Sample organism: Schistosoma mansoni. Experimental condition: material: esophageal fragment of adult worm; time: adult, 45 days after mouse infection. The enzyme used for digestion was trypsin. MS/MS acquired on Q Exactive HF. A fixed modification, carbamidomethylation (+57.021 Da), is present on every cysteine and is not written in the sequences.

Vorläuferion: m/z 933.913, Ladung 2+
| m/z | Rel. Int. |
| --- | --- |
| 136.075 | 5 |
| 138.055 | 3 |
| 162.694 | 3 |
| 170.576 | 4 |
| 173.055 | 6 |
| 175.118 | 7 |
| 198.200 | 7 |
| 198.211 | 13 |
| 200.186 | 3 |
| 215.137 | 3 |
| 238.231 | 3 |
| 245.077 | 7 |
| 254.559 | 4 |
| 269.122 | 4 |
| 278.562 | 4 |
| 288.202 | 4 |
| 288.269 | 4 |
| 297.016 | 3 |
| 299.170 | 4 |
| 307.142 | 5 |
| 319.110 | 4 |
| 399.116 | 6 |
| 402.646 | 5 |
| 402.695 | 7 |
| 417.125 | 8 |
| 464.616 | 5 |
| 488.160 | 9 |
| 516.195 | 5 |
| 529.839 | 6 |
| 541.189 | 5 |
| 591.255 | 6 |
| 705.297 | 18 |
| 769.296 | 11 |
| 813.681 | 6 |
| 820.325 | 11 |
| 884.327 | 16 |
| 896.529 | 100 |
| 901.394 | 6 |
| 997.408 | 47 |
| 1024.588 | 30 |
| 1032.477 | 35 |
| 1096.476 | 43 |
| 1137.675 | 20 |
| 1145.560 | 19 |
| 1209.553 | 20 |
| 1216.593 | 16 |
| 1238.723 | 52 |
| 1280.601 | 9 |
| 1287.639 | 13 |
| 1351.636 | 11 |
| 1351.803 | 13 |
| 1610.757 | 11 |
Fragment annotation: 307.142 [y2], 769.296 [y7], 884.327 [y8], 997.408 [y9], 1096.476 [y10], 1209.553 [y11], 1280.601 [y12], 1351.636 [y13], 173.055 [b2], 417.125 [b4], 516.195 [b5], 591.255 [y6-CH4SO], 705.297 [y7-CH4SO], 820.325 [y8-CH4SO], 1032.477 [y10-CH4SO], 1145.560 [y11-CH4SO], 1216.593 [y12-CH4SO], 1287.639 [y13-CH4SO], 399.116 [b4-H2O]
Best match: GDEDVAALVIDNGSGM[Oxidation]CK (prob. 99%)
Modifications: oxidation on M16; Elemental formula: C74H123N21O31S2; Theoretical neutral mass: 1865.8135 Da; Explained intensity: 46%; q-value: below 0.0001; From protein: Putative actin (G4VLW1); Location: 2-19; Species: Schistosoma mansoni
Probable second peptide in the scan: ATSAGQLTLQPGQVVQLR/2 at m/z 934.02, with 175.118 [y1], 288.202 [y2], 896.529 [y8], 1024.588 [y9], 1137.675 [y10], 1238.723 [y11], 1351.803 [y12]